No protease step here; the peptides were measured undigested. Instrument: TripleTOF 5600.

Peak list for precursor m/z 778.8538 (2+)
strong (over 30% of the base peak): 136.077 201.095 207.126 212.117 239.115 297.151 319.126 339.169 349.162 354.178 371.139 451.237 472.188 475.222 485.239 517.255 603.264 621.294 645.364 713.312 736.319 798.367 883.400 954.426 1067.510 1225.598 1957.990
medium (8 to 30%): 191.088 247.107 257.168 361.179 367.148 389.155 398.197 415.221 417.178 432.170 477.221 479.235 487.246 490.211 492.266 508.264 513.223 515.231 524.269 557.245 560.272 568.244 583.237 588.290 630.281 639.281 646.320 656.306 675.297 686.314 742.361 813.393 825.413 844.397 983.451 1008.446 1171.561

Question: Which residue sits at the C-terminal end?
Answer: P, proline.

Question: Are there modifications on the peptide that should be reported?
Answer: Yes, it bears acetylation on the N-terminus.

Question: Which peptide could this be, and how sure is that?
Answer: (+42.01)-ASMGTLAFDEYGRP (near certain, 99%)

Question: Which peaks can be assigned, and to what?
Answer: 136.077 Y immonium | 201.095 b2 | 371.139 b4-H2O | 389.155 b4 | 472.188 b5-H2O | 475.222 y4-NH3 | 490.211 b5 | 492.266 y4 | 603.264 b6 | 621.294 y5 | 656.306 b7-H2O | 713.312 y13-H2O++ | 736.319 y6 | 883.400 y7 | 954.426 y8 | 1067.510 y9 | 1225.598 y11